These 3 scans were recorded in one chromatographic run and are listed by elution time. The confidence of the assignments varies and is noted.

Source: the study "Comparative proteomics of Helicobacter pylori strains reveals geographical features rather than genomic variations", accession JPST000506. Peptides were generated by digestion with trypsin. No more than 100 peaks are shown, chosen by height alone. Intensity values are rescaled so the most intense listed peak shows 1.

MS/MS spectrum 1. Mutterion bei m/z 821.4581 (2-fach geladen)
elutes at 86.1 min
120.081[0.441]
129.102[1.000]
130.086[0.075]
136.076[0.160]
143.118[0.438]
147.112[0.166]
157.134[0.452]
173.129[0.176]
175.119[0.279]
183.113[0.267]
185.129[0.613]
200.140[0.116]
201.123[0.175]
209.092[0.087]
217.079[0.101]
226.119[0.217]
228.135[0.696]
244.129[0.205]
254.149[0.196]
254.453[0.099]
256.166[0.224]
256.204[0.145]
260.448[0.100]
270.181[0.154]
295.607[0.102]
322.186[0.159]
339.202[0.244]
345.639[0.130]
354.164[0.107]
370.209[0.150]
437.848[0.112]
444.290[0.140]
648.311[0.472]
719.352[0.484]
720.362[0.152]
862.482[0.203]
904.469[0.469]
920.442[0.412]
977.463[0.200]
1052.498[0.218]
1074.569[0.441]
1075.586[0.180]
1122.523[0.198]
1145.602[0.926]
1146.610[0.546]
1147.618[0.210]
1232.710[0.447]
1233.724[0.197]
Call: GVLNIAAVK[+57.0215]APGFGDR
Probability: 40%
Other possibilities: anything else - 60%
Peak annotations: a2 = 129.102 | y11 = 1145.602 | y11 13C = 1146.610 | y7 = 719.352 | y6 = 648.311 | y8 = 904.469 | imm. F = 120.081 | y10 = 1074.569 | y1 = 175.119 | IAA internal = 256.166 | APG internal = 226.119 | y11 13C2 = 1147.618 | b3 = 270.181 | y7 13C = 720.362 | NIAA internal = 370.209

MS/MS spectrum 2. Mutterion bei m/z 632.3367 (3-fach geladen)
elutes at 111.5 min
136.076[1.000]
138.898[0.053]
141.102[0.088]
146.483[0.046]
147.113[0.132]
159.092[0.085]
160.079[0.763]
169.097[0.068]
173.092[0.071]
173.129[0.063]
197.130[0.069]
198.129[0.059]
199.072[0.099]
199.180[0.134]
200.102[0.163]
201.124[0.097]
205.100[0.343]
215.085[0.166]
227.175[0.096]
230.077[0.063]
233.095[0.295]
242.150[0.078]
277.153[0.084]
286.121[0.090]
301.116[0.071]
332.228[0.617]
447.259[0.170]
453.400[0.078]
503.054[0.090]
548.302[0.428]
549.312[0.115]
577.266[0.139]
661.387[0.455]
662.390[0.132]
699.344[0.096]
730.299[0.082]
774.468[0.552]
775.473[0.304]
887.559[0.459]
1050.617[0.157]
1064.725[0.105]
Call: MTAQLDNAYILLTDK[+57.0215]K
Probability: 70%
Other possibilities: anything else - 30%
Peak annotations: imm. Y = 136.076 | y2 = 332.228 | y6 = 774.468 | y7 = 887.559 | y5 = 661.387 | y4 = 548.302 | a2 = 205.100 | y6 13C = 775.473 | b2 = 233.095 | y3 = 447.259 | b2-H2O = 215.085 | AQ internal = 200.102 | y8 = 1050.617 | IL-CO internal = 199.180 | y1 = 147.113 | y5 13C = 662.390 | IL internal = 227.175 | b3-H2O = 286.121 | YI internal = 277.153 | QL internal = 242.150 | DNA internal = 301.116 | TA internal = 173.092 | DN internal = 230.077

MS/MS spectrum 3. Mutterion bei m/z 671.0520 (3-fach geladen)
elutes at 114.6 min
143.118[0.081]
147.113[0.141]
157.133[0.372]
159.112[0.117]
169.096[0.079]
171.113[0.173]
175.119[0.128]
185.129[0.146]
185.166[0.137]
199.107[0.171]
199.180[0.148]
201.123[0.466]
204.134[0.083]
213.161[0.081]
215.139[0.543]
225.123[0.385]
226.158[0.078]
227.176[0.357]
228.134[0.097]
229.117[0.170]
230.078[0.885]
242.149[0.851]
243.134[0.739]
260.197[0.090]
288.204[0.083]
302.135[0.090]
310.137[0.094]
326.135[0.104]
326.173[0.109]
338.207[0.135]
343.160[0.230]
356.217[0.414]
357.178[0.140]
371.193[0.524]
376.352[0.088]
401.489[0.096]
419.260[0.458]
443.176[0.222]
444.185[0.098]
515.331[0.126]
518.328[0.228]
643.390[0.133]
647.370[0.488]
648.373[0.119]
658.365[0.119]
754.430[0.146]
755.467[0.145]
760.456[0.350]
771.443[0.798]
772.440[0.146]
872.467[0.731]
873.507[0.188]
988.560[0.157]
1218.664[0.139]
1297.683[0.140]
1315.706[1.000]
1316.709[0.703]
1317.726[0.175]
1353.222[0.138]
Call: IQEIIVPTEDIIEVSK[+57.0215]K
Probability: 70%
Other possibilities: anything else - 30%
Peak annotations: y11 = 1315.706 | b2 = 242.149 | y11 13C = 1316.709 | b3 = 371.193 | y5 = 647.370 | y3 = 419.260 | EII internal = 356.217 | b2-NH3 = 225.123 | y6 = 760.456 | y4 = 518.328 | PTED internal = 443.176 | y8 = 988.560 | y1 = 147.113 | y11-H2O = 1297.683 | y10 = 1218.664 | EII-H2O internal = 338.207 | y11^2 = 658.365 | y5 13C = 648.373